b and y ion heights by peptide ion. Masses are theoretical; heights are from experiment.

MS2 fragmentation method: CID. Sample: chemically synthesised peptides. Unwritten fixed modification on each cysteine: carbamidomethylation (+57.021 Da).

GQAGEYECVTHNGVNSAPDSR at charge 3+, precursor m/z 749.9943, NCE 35
(257.124,4) (b3)|(262.151,19) (y2)|(443.188,4) (b5)|(474.231,23) (y4)|(508.741,2) (y10++)|(545.268,9) (y5)|(577.271,6) (y11++)|(606.252,4) (b6)|
(616.754,1) (b11++)|(627.795,9) (y12++)|(632.300,12) (y6)|(673.775,4) (b12++)|(677.329,6) (y13++)|(702.286,7) (b13++)|(735.294,6) (b7)|(746.343,1) (y7)|
(757.344,2) (y14++)|(808.842,10) (b15++)|(821.866,20) (y15++)|(845.411,3) (y8)|(852.358,8) (b16++)|(887.876,24) (b17++)|(895.325,8) (b8)|(902.433,4) (y9)|
(903.397,45) (y16++)|(967.919,12) (y17++)|(994.393,19) (b9)|(996.429,73) (y18++)|(1016.476,3) (y10)|(1031.948,100) (y19++)|(1095.441,3) (b10)

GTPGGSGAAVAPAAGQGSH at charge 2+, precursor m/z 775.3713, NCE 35
(457.204,1) (b6)|(485.210,3) (y5)|(556.247,3) (y6)|(585.263,2) (b8)|(627.284,1) (y7)|(656.300,3) (b9)|(696.337,100) (y17++)|(724.337,42) (y8)|
(755.368,12) (b10)|(795.374,35) (y9)|(826.405,12) (b11)|(894.443,12) (y10)|(965.480,11) (y11)|(994.495,1) (b13)|(1036.517,2) (y12)|(1065.532,1) (b14)|
(1093.538,4) (y13)|(1180.571,1) (y14)

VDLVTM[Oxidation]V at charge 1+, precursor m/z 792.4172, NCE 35
(265.122,9) (y2)|(328.187,7) (b3)|(366.169,95) (y3)|(427.255,6) (b4)|(465.238,21) (y4)|(528.303,21) (b5)|(578.322,22) (y5)|(675.338,100) (b6)|
(693.349,5) (y6)

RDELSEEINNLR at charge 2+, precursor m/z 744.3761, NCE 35
(272.135,30) (b2)|(288.203,7) (y2)|(365.672,2) (b6++)|(401.178,31) (b3)|(402.246,11) (y3)|(430.193,2) (b7++)|(444.233,3) (y7++)|(486.735,2) (b8++)|
(514.262,17) (b4)|(516.289,17) (y4)|(543.757,6) (b9++)|(544.291,8) (y9++)|(600.778,9) (b10++)|(601.294,17) (b5)|(608.812,3) (y10++)|(629.373,83) (y5)|
(657.320,12) (b11++)|(666.326,4) (y11++)|(730.337,58) (b6)|(758.416,56) (y6)|(859.379,100) (b7)|(887.458,14) (y7)|(972.463,42) (b8)|(974.490,39) (y8)|
(1086.506,31) (b9)|(1087.574,82) (y9)|(1200.549,40) (b10)|(1216.617,56) (y10)|(1313.633,39) (b11)|(1331.644,32) (y11)

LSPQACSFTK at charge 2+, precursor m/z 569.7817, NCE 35
(201.123,1) (b2)|(469.724,100) (y8++)|(513.240,2) (y9++)|(642.292,1) (y5)|(713.329,2) (y6)|(938.440,6) (y8)

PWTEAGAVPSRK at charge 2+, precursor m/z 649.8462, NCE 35
(284.139,30) (b2)|(303.214,2) (y2)|(329.206,1) (y6++)|(357.716,4) (y7++)|(385.187,14) (b3)|(390.246,3) (y3)|(393.235,2) (y8++)|(487.299,100) (y4)|
(508.280,12) (y10++)|(514.230,20) (b4)|(576.793,16) (b11++)|(585.267,47) (b5)|(586.367,58) (y5)|(601.320,24) (y11++)|(642.288,10) (b6)|(657.404,10) (y6)|
(713.325,18) (b7)|(714.426,63) (y7)|(785.463,42) (y8)|(812.394,36) (b8)|(909.446,3) (b9)|(914.505,24) (y9)|(996.479,1) (b10)|(1015.553,62) (y10)|
(1152.580,9) (b11)|(1201.632,2) (y11)

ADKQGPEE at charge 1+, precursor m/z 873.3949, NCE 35
(277.103,2) (y2)|(315.166,18) (b3)|(374.156,15) (y3)|(431.177,9) (y4)|(443.225,72) (b4)|(500.246,35) (b5)|(559.236,40) (y5)|(597.299,2) (b6)|
(687.331,93) (y6)|(726.342,100) (b7)|(802.358,14) (y7)

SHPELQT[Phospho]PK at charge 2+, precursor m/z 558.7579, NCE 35
(225.098,46) (b2)|(226.100,5) (b4++)|(244.166,4) (y2)|(322.151,1) (b3)|(398.186,1) (y6++)|(425.180,1) (y3)|(437.179,2) (b7++)|(446.712,8) (y7++)|
(451.194,2) (b4)|(485.705,2) (b8++)|(515.242,3) (y8++)|(553.238,1) (y4)|(666.322,3) (y5)|(692.336,2) (b6)|(795.365,3) (y6)|(873.350,1) (b7)|
(892.418,100) (y7)|(970.403,2) (b8)